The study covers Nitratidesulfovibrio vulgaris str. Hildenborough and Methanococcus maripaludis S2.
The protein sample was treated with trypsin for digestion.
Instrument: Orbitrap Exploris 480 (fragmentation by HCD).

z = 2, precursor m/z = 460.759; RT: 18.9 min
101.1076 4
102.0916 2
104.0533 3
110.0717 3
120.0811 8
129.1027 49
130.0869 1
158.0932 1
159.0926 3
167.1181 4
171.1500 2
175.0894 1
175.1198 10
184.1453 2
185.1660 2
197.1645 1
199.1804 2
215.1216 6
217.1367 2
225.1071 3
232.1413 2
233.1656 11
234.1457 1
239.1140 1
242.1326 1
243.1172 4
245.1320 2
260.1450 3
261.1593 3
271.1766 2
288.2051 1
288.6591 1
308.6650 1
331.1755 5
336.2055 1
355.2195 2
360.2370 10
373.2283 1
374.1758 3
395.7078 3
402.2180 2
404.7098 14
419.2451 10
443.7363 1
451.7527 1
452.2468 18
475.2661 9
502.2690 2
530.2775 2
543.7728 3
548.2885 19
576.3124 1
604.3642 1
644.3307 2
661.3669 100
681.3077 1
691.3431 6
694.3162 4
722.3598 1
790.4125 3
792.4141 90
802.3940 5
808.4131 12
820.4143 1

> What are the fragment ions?
101.1076: a1
104.0533: imm(M)
158.0932: y1-NH3
175.1198: y1
217.1367: int. ML-CO
242.1326: b2-H2O
243.1172: b2-NH3
245.1320: int. ML
260.1450: b2
271.1766: y2-NH3
288.2051: y2
355.2195: b3-H2O
373.2283: b3
374.1758: int. MLE
402.2180: y3-NH3
419.2451: y3
451.7527: precursor-H2O^2
452.2468: precursor-NH3^2
502.2690: b4
530.2775: y4-H2O
548.2885: y4
661.3669: y5
792.4141: y6

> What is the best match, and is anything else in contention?
KMLEMLR, probability 0.99
Likely interfering peptide: VVHTPAHTEGGLTVLVDTDKGR/5 at m/z 461.25, with y2 232.1413, b3 336.2055, y3 360.2370, y4 475.2661, y5 576.3124, y6 691.3431, y7 790.4125